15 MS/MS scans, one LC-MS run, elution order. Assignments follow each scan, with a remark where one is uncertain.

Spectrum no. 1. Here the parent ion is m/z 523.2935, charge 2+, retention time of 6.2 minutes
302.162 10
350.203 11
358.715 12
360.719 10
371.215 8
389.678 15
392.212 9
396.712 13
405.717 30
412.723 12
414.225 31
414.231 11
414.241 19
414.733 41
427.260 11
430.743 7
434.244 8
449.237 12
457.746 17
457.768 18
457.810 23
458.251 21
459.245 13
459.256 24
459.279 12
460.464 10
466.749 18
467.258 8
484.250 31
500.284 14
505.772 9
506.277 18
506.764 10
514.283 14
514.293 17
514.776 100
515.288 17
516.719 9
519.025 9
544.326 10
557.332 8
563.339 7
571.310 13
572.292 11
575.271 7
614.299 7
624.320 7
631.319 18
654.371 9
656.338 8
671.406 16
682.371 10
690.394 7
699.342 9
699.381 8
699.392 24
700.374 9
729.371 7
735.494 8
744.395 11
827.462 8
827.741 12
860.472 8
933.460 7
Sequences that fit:
- KGTKFHQSI	fairly high
Annotation: 350.20: b6++ | 405.72: b7-NH3++ | 414.23: b7++ | 430.74: y7++ | 434.24: internal GTKF | 449.24: b8-NH3++ | 457.75: b8++ | 459.25: y8++ | 484.25: y4 | 514.28: prec-H2O++ | 514.78: prec-NH3++ | 544.33: b5-H2O | 614.30: y5-NH3 | 631.32: y5 | 682.37: b6-NH3 | 699.39: b6 | 827.46: b7 | 860.47: y7

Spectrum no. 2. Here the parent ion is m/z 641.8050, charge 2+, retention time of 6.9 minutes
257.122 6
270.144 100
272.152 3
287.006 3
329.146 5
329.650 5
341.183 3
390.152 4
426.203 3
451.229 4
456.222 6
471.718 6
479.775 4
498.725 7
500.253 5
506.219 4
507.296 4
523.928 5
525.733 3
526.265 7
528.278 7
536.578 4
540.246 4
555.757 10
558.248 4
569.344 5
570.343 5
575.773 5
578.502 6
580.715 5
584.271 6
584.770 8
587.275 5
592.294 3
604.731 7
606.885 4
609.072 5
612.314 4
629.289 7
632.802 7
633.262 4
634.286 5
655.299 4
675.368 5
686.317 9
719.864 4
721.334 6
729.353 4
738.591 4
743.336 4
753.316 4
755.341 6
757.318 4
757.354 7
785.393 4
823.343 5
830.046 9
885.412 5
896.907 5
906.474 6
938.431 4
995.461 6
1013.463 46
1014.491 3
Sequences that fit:
- AGKDGEAGAQGAPGP	high
Annotation: 257.12: internal GAQ | 270.14: y3 | 329.15: internal EAGA | 341.18: y4 | 471.72: b11++ | 498.73: b12-NH3++ | 526.27: y6 | 540.25: b6-H2O | 555.76: b13++ | 558.25: b6 | 584.27: b14++ | 584.77: b14++ isotope | 629.29: b7 | 632.80: prec-H2O++ | 686.32: b8 | 729.35: a9 | 757.35: b9 | 885.41: b10 | 995.46: b12-H2O | 1013.46: b12

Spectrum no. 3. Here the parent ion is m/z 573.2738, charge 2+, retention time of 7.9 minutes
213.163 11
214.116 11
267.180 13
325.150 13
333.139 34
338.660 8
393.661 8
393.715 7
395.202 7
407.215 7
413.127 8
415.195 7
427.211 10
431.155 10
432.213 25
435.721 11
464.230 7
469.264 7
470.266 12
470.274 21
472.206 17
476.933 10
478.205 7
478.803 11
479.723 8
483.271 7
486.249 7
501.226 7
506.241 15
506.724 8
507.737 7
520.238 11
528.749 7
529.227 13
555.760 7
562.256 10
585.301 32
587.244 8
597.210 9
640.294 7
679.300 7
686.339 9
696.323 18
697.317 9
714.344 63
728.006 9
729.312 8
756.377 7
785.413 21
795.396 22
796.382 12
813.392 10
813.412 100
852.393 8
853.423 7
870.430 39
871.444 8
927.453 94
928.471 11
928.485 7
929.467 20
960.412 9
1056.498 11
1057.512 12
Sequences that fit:
- GKVNADEVGGEA	high
Annotation: 267.18: b3-H2O | 333.14: y4 | 407.22: b8++ | 427.21: b9-NH3++ | 432.21: y5 | 435.72: b9++ | 464.23: b10++ | 470.27: b5 | 520.24: b11-NH3++ | 528.75: b11++ | 585.30: b6 | 696.32: b7-H2O | 697.32: b7-NH3 | 714.34: b7 | 729.31: y8-H2O | 785.41: a8 | 795.40: b8-H2O | 796.38: b8-NH3 | 813.41: b8 | 870.43: b9 | 927.45: b10 | 960.41: y10 | 1056.50: b11

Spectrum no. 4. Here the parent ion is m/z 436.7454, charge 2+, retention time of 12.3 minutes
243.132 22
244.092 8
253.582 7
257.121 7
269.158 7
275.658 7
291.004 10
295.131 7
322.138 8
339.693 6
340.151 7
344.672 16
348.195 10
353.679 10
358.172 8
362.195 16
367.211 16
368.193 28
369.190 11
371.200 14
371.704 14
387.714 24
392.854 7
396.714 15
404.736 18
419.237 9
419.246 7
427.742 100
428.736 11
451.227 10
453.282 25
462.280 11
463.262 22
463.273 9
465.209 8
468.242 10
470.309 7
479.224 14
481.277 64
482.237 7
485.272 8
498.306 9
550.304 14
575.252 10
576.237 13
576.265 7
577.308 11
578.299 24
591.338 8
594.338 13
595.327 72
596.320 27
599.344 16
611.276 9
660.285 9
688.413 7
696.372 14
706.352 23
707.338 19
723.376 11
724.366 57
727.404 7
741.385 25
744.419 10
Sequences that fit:
- QGAKINEI	medium
Annotation: 243.13: y2-H2O | 244.09: internal NE | 257.12: b3 | 362.20: b7-H2O++ | 367.21: b4-H2O | 368.19: b4-NH3 | 371.20: b7++ | 427.74: prec-H2O++ | 470.31: a5 | 481.28: b5-NH3 | 485.27: internal KINE | 498.31: b5 | 594.34: b6-H2O | 595.33: b6-NH3 | 599.34: y5-NH3 | 723.38: b7-H2O | 724.37: b7-NH3 | 727.40: y7-NH3 | 741.39: b7 | 744.42: y7

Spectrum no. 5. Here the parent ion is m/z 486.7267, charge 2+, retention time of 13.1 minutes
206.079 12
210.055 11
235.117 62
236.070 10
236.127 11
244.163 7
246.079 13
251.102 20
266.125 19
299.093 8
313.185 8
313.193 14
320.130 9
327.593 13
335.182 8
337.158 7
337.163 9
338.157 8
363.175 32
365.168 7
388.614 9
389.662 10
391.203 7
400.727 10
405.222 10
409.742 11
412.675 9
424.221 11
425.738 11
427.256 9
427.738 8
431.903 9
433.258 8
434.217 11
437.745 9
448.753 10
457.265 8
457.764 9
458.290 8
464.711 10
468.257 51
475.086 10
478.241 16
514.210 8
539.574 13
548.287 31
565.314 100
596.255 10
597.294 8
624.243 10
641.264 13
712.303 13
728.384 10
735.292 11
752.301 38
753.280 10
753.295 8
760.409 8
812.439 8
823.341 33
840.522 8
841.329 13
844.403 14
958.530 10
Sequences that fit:
- EDYPHQAL	fairly high
Annotation: 313.19: y3-H2O | 337.16: internal HQA | 363.18: internal PHQ | 434.22: internal PHQA | 468.26: y4 | 548.29: y5-NH3 | 565.31: y5 | 624.24: b5-H2O | 728.38: y6 | 752.30: b6-H2O | 753.28: b6-NH3 | 823.34: b7-H2O

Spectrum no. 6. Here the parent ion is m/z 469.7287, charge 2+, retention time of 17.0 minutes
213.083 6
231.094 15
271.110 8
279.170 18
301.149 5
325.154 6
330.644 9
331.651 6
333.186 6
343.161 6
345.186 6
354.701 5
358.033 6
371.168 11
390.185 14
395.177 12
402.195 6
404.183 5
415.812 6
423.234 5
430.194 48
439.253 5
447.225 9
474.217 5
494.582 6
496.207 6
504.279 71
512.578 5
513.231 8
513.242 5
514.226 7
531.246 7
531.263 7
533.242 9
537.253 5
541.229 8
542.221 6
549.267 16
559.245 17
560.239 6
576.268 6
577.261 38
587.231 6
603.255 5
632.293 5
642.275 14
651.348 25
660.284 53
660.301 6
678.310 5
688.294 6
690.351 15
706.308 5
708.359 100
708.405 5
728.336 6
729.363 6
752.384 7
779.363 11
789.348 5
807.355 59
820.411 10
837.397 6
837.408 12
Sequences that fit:
- TEDKGEFL	fairly high
Annotation: 231.09: b2 | 279.17: y2 | 301.15: internal DKG | 330.64: b6++ | 395.18: b7-H2O++ | 404.18: b7++ | 430.19: internal EDKG | 447.23: y4-H2O | 474.22: b4 | 513.23: b5-H2O | 531.25: b5 | 632.29: a6 | 642.28: b6-H2O | 660.28: b6 | 690.35: y6-H2O | 708.36: y6 | 789.35: b7-H2O | 807.36: b7 | 837.40: y7

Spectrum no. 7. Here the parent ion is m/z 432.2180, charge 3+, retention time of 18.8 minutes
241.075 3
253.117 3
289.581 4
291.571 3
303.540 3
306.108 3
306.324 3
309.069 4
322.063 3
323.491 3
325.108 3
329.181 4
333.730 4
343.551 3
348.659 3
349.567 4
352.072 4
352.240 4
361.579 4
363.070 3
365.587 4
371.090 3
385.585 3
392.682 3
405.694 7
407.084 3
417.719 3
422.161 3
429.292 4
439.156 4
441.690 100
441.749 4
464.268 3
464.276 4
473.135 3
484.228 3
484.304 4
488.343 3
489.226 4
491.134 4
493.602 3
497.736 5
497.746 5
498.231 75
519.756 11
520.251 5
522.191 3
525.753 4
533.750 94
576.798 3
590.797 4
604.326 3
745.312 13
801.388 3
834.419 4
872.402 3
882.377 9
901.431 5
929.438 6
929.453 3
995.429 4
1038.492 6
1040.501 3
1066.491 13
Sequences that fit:
- HGEESRADIAIP	fairly high
Annotation: 348.66: b6++ | 441.69: b8++ | 489.23: b9-H2O++ | 498.23: b9++ | 522.19: b5-H2O | 533.75: b10++ | 882.38: b8 | 1038.49: a10 | 1066.49: b10

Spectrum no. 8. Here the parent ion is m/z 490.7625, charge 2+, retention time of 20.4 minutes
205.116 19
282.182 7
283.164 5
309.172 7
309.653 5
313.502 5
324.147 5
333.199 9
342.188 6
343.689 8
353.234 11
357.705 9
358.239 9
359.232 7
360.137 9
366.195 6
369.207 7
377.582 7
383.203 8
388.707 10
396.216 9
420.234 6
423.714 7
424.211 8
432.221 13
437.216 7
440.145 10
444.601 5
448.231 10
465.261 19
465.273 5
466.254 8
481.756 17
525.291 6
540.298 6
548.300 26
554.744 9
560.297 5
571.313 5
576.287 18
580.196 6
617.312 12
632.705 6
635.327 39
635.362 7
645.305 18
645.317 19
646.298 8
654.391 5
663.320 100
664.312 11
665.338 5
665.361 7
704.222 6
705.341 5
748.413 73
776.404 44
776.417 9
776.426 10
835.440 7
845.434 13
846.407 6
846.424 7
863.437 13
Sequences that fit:
- RGFSQSLSV	fairly high
Annotation: 205.12: y2 | 333.20: a3 | 388.71: b7++ | 420.23: a4 | 423.71: b8-NH3++ | 432.22: b8++ | 448.23: b4 | 481.76: prec-H2O++ | 576.29: b5 | 635.33: a6 | 645.31: b6-H2O | 646.30: b6-NH3 | 663.32: b6 | 748.41: a7 | 776.40: b7 | 835.44: a8 | 845.43: b8-H2O | 846.41: b8-NH3 | 863.44: b8

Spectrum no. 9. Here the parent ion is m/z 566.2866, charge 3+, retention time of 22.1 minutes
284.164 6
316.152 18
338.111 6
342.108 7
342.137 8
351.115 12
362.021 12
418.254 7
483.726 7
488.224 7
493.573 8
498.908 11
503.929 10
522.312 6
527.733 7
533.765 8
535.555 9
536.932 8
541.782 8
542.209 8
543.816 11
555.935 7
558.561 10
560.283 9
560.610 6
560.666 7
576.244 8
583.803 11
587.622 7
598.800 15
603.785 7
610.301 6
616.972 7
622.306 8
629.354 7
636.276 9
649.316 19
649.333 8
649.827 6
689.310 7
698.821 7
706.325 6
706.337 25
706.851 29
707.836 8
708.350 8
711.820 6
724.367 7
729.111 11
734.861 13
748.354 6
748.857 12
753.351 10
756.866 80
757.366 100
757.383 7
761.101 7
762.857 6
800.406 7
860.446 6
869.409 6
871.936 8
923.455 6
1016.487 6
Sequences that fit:
- AITNTNYGICLDSRR	fairly high
Annotation: 316.15: internal LDS | 418.25: y3 | 541.78: y9++ | 560.28: prec-H2O+++ | 560.61: prec-NH3+++ | 598.80: y10++ | 649.32: y11++ | 706.34: y12++ | 748.35: y13-NH3++ | 753.35: b14-NH3++ | 756.87: y13++ | 757.37: y13++ isotope

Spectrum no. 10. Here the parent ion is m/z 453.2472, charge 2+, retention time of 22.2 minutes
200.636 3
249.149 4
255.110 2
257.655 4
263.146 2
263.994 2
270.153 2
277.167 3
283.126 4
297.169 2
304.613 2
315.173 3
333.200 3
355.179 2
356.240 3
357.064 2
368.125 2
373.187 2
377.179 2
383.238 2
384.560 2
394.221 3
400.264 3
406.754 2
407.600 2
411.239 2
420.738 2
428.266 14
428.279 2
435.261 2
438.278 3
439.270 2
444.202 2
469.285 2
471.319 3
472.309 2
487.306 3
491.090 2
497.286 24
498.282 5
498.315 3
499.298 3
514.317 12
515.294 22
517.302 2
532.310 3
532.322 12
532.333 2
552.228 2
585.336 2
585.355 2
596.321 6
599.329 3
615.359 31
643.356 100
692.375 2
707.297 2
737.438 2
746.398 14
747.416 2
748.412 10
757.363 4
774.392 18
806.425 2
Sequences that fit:
- RGTLSQML	fairly high
Annotation: 249.15: b5-H2O++ | 263.15: y2 | 297.17: b3-H2O | 315.17: b3 | 411.24: b4-NH3 | 428.27: b4 | 497.29: b5-H2O | 515.29: b5 | 615.36: a6 | 643.36: b6 | 692.38: y6 | 746.40: a7 | 757.36: b7-NH3 | 774.39: b7

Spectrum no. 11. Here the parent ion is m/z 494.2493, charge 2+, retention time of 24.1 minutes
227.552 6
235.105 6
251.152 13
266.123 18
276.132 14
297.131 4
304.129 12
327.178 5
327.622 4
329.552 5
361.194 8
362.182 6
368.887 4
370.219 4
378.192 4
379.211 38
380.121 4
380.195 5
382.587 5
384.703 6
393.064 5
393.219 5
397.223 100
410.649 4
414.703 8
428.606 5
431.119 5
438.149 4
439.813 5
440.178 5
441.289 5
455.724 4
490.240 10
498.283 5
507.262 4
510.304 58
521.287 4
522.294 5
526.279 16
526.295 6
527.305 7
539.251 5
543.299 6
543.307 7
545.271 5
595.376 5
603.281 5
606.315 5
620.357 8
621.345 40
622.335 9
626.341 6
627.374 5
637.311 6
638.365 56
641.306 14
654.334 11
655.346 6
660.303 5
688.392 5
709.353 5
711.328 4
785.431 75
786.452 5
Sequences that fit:
- SDFQLHQL	fairly high
Annotation: 251.15: internal LH | 266.12: internal HQ | 379.21: y3-H2O | 380.20: y3-NH3 | 384.70: y6-NH3++ | 393.22: y6++ | 397.22: y3 | 510.30: y4 | 526.28: internal FQLH | 638.37: y5 | 785.43: y6

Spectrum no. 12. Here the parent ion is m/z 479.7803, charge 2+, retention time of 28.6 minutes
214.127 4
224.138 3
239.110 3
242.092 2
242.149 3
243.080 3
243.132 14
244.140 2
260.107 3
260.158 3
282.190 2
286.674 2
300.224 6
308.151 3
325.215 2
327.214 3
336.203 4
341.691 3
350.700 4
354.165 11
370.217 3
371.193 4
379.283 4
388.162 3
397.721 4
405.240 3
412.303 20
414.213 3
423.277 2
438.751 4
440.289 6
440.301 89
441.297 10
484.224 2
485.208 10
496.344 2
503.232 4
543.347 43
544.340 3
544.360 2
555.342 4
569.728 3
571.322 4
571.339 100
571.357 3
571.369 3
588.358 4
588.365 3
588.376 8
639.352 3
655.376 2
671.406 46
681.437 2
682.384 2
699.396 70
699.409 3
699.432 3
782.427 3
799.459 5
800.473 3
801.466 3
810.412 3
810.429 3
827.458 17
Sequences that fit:
- RGLLMQQL	fairly high
Annotation: 214.13: b2 | 242.15: y2-H2O | 243.13: y2-NH3 | 260.11: internal MQ | 260.16: y2 | 327.21: b3 | 341.69: b6-NH3++ | 371.19: y3-NH3 | 388.16: internal MQQ | 412.30: a4 | 423.28: b4-NH3 | 440.30: b4 | 543.35: a5 | 571.34: b5 | 671.41: a6 | 682.38: b6-NH3 | 699.40: b6 | 799.46: a7 | 810.43: b7-NH3 | 827.46: b7

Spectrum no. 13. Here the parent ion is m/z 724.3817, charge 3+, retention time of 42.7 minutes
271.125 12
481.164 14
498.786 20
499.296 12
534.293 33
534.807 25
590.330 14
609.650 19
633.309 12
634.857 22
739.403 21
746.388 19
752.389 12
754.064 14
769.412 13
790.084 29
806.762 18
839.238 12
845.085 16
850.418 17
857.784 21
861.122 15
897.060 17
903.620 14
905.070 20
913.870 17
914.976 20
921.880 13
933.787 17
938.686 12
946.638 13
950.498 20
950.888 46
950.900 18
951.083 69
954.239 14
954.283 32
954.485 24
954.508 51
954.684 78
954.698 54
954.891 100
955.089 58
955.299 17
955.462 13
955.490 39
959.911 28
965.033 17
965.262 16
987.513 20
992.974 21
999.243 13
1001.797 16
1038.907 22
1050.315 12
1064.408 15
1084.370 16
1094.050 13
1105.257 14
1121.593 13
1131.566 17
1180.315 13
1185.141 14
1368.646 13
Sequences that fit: no confident match

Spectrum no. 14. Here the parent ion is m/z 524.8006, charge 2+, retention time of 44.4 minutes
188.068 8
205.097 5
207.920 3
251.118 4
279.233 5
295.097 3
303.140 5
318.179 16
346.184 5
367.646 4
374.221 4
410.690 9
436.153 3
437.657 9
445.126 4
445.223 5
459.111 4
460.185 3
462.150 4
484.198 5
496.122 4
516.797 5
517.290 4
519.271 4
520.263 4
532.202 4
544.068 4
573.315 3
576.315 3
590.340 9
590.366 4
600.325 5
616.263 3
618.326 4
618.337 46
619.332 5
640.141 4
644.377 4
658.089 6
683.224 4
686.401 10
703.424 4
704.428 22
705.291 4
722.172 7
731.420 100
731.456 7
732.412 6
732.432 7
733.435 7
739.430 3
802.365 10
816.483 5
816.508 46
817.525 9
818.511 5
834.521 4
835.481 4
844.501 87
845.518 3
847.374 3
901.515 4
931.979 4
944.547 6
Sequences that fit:
- RGTFGVLLW	fairly high
Annotation: 205.10: y1 | 318.18: y2 | 445.22: b4-NH3 | 519.27: b5 | 590.34: a6 | 600.33: b6-H2O | 618.34: b6 | 703.42: a7 | 731.42: b7 | 816.51: a8 | 835.48: y7 | 844.50: b8

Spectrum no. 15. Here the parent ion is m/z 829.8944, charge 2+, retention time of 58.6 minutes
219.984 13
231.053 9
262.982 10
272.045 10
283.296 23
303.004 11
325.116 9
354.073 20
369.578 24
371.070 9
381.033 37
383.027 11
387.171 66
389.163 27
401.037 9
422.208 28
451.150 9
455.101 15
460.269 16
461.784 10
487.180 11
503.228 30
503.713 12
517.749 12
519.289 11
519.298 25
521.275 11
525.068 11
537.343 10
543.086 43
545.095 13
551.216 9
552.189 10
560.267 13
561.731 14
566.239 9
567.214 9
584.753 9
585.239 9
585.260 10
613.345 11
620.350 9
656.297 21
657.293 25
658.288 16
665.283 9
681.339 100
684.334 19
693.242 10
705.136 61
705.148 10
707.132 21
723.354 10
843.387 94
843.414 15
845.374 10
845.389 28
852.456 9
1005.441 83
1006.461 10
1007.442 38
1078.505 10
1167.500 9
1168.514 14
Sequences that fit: no reliable match

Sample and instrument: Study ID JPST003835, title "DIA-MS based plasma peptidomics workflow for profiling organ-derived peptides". The sample was prepared from Mus musculus. Recorded for this sample: material: plasma; extract: endogenous peptide extract. The peptides under study were measured in the absence of a protease digestion step. The instrument used was timsTOF HT.